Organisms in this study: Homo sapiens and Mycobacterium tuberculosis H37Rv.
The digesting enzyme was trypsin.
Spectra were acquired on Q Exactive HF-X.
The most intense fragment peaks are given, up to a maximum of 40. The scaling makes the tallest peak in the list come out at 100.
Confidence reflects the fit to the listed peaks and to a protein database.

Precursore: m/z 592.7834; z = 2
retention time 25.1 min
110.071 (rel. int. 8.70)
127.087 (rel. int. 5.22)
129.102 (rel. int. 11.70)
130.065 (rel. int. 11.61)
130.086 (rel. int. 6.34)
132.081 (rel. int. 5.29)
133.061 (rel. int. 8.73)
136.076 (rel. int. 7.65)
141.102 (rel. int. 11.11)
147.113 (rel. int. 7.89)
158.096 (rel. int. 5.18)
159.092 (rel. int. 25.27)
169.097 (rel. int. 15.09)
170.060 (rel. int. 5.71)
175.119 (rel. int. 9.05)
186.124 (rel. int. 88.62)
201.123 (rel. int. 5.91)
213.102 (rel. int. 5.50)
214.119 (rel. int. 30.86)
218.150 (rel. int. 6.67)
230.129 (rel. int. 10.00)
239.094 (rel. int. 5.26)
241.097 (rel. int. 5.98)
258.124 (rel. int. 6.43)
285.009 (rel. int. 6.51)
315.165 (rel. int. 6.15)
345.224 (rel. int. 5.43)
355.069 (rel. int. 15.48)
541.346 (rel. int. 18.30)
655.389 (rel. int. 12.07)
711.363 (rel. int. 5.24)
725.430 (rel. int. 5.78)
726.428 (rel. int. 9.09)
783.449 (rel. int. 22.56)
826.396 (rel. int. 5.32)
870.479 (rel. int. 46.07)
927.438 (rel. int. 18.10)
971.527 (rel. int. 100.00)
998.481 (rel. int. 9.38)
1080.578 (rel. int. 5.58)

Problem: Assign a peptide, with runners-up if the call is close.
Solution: WATDTASAYAK
Estimated confidence: 99%

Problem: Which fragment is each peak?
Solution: 147.113 y1, 218.150 y2, 711.363 y7, 826.396 y8, 927.438 y9, 998.481 y10, 258.124 b2, 129.102 y1-H2O, 130.086 y1-NH3, 201.123 y2-NH3, 230.129 a2, 136.076 imm(Y), 159.092 imm(W)

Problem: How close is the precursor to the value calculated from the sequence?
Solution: theoretical_mz=592.7828; error=+1.1 ppm.

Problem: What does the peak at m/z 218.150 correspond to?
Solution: m/z 218.150 is assigned as y2, that is, the last 2 residues (AK), charge 1+.

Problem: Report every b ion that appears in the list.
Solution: b2.